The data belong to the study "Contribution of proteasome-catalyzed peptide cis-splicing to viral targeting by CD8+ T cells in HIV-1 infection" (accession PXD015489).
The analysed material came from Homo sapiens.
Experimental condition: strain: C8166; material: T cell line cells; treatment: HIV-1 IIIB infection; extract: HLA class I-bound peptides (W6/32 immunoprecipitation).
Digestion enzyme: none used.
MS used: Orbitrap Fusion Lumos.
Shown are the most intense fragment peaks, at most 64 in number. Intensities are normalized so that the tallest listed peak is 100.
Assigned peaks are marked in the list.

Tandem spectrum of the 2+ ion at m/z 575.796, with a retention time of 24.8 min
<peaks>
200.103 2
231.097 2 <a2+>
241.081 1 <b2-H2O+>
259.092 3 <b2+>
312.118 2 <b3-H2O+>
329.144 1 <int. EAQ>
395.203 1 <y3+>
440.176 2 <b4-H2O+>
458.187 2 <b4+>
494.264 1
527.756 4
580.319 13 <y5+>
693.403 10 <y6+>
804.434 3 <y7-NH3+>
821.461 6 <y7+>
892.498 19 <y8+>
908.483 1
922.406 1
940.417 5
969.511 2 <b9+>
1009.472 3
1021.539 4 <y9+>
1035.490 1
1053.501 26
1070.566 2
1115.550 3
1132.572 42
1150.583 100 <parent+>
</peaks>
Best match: EEAQIGKRGY, very strong
PTMs: none
Elemental formula: C49H79N15O17
Intensity explained: 65%
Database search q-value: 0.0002
Taxon: Homo sapiens
Observed mass: 1149.577 Da